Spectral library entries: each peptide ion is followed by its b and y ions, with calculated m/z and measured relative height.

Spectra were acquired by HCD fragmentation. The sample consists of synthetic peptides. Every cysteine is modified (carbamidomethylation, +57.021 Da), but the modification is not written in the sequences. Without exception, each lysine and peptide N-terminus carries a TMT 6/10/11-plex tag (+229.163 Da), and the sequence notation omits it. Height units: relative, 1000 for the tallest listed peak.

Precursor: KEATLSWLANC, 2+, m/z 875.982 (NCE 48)
* 179.048 ... 1000 = y1
* 293.091 ... 265 = y2
* 364.129 ... 20 = y3
* 501.323 ... 837 = b5^2
* 544.839 ... 612 = b6^2
* 587.428 ... 592 = b1
* 637.879 ... 20 = b7^2
* 716.471 ... 510 = b2
* 787.508 ... 367 = b3
* 888.555 ... 490 = b4
* 1001.640 ... 224 = b5
* 1088.672 ... 184 = b6

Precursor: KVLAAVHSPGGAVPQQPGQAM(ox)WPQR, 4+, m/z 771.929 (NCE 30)
* 175.119 ... 30 = y1
* 400.230 ... 120 = y3
* 422.276 ... 30 = b8^3
* 471.331 ... 30 = b5^2
* 473.634 ... 10 = b10^3
* 492.641 ... 100 = b11^3
* 516.320 ... 470 = b12^3
* 520.865 ... 70 = b6^2
* 543.761 ... 310 = y9^2
* 549.343 ... 310 = b13^3
* 581.694 ... 20 = b14^3
* 586.310 ... 60 = y4
* 589.395 ... 150 = b7^2
* 607.790 ... 10 = y10^2
* 624.380 ... 80 = b15^3
* 632.911 ... 410 = b8^2
* 667.067 ... 70 = b16^3
* 709.948 ... 20 = b10^2
* 720.346 ... 240 = y12^2
* 733.345 ... 40 = y5
* 738.459 ... 70 = b11^2
* 773.977 ... 500 = b12^2
* 799.581 ... 20 = b3
* 804.382 ... 70 = y6
* 805.399 ... 20 = y14^2
* 823.511 ... 1000 = b13^2
* 932.441 ... 30 = y7
* 936.067 ... 120 = b15^2
* 941.655 ... 30 = b5
* 989.462 ... 60 = y8
* 1000.096 ... 140 = b16^2
* 1040.723 ... 90 = b6
* 1086.515 ... 680 = y9
* 1177.782 ... 60 = b7
* 1214.573 ... 90 = y10
* 1264.814 ... 70 = b8
* 1342.632 ... 20 = y11
* 1439.685 ... 130 = y12
* 1646.015 ... 20 = b13

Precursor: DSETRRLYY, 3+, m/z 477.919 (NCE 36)
* 182.081 ... 360 = y1
* 345.145 ... 120 = y2
* 345.197 ... 450 = b1
* 409.714 ... 80 = b5^2
* 432.229 ... 470 = b2
* 436.243 ... 920 = y6^2
* 487.764 ... 90 = b6^2
* 544.280 ... 510 = y8^2
* 561.272 ... 1000 = b3
* 614.330 ... 160 = y4
* 662.319 ... 50 = b4
* 818.421 ... 40 = b5

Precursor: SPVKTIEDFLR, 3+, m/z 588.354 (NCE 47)
* 175.119 ... 1000 = y1
* 288.203 ... 90 = y2
* 317.202 ... 550 = b1
* 414.255 ... 20 = b2
* 435.271 ... 960 = y3
* 435.794 ... 240 = b4^2
* 486.318 ... 270 = b5^2
* 513.323 ... 130 = b3
* 542.860 ... 80 = b6^2
* 550.298 ... 180 = y4
* 607.381 ... 100 = b7^2
* 625.869 ... 30 = y8^2
* 664.895 ... 470 = b8^2
* 679.341 ... 50 = y5
* 723.930 ... 110 = y10^2
* 792.425 ... 60 = y6
* 893.473 ... 100 = y7
* 1250.731 ... 10 = y8

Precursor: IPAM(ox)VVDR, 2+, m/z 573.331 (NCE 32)
* 175.119 ... 550 = y1
* 290.146 ... 10 = y2
* 343.254 ... 1000 = b1
* 389.214 ... 10 = y3
* 402.208 ... 30 = y7^2
* 511.344 ... 40 = b3
* 658.380 ... 80 = b4
* 757.448 ... 70 = b5
* 803.408 ... 650 = y7
* 856.516 ... 40 = b6
* 971.543 ... 160 = b7

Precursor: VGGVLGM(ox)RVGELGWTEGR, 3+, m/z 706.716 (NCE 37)
* 175.119 ... 270 = y1
* 232.140 ... 1000 = y2
* 329.239 ... 300 = b1
* 361.183 ... 70 = y3
* 386.260 ... 60 = b2
* 443.282 ... 100 = b3
* 462.231 ... 110 = y4
* 508.300 ... 50 = b8^2
* 542.350 ... 340 = b4
* 552.278 ... 10 = y10^2
* 557.834 ... 10 = b9^2
* 586.345 ... 10 = b10^2
* 630.328 ... 120 = y11^2
* 648.310 ... 50 = y5
* 650.866 ... 80 = b11^2
* 655.434 ... 220 = b5
* 705.331 ... 250 = y6
* 712.456 ... 170 = b6
* 735.919 ... 70 = b13^2
* 818.416 ... 180 = y7
* 828.958 ... 30 = b14^2
* 859.491 ... 10 = b7
* 879.482 ... 20 = b15^2
* 895.454 ... 30 = y17^2
* 944.003 ... 30 = b16^2
* 947.458 ... 40 = y8
* 972.514 ... 30 = b17^2
* 1004.480 ... 190 = y9
* 1103.548 ... 140 = y10

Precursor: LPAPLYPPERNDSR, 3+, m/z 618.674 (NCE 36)
* 175.119 ... 100 = y1
* 262.151 ... 1000 = y2
* 324.165 ... 40 = y5^2
* 343.254 ... 390 = b1
* 440.307 ... 20 = b2
* 485.739 ... 90 = y8^2
* 491.221 ... 20 = y4
* 511.344 ... 240 = b3
* 567.270 ... 30 = y9^2
* 647.322 ... 10 = y5
* 672.339 ... 100 = y11^2
* 682.400 ... 10 = b10^2
* 707.857 ... 20 = y12^2
* 721.481 ... 200 = b5
* 756.384 ... 370 = y13^2
* 796.935 ... 510 = b12^2
* 840.451 ... 30 = b13^2
* 873.417 ... 30 = y7
* 884.544 ... 110 = b6
* 970.470 ... 80 = y8
* 1133.533 ... 10 = y9
* 1343.670 ... 10 = y11

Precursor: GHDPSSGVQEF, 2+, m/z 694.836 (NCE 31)
* 166.086 ... 260 = y1
* 362.185 ... 150 = b5^2
* 405.701 ... 90 = b6^2
* 423.187 ... 60 = y3
* 424.251 ... 130 = b2
* 434.212 ... 830 = b7^2
* 483.746 ... 330 = b8^2
* 539.278 ... 1000 = b3
* 547.775 ... 570 = b9^2
* 612.296 ... 340 = b10^2
* 636.330 ... 40 = b4
* 723.362 ... 180 = b5
* 810.394 ... 160 = b6
* 850.394 ... 80 = y8
* 867.416 ... 450 = b7
* 966.484 ... 970 = b8
* 1094.543 ... 300 = b9
* 1223.585 ... 40 = b10

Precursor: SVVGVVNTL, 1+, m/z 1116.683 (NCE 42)
* 233.150 ... 20 = y2
* 317.202 ... 1000 = b1
* 416.271 ... 750 = b2
* 515.339 ... 380 = b3
* 572.361 ... 850 = b4
* 671.429 ... 150 = b5
* 770.497 ... 20 = b6
* 884.540 ... 10 = b7

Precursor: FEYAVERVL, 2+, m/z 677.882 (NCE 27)
* 132.102 ... 30 = y1
* 231.170 ... 100 = y2
* 377.239 ... 240 = b1
* 387.271 ... 380 = y3
* 506.281 ... 360 = b2
* 516.314 ... 50 = y4
* 562.801 ... 1000 = b7^2
* 612.335 ... 510 = b8^2
* 615.382 ... 50 = y5
* 686.420 ... 80 = y6
* 740.382 ... 180 = b4
* 839.450 ... 140 = b5
* 849.483 ... 200 = y7
* 968.493 ... 140 = b6
* 978.525 ... 100 = y8

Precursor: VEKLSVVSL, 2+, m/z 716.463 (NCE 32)
* 219.134 ... 50 = y2
* 318.202 ... 10 = y3
* 329.239 ... 60 = b1
* 458.281 ... 40 = b2
* 464.815 ... 80 = b4^2
* 508.331 ... 290 = b5^2
* 557.865 ... 680 = b6^2
* 607.400 ... 1000 = b7^2
* 650.916 ... 400 = b8^2
* 815.539 ... 10 = b3
* 928.623 ... 10 = b4
* 974.645 ... 20 = y7
* 1015.655 ... 10 = b5
* 1103.687 ... 30 = y8
* 1114.724 ... 20 = b6
* 1213.792 ... 10 = b7

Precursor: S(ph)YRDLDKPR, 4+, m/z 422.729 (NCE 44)
* 136.589 ... 20 = y2^2
* 175.119 ... 1000 = y1
* 272.172 ... 400 = y2
* 315.218 ... 680 = y3^2
* 372.732 ... 240 = y4^2
* 376.894 ... 40 = y7^3
* 397.169 ... 70 = b1
* 416.184 ... 50 = b4^2
* 429.274 ... 310 = y5^2
* 486.787 ... 280 = y6^2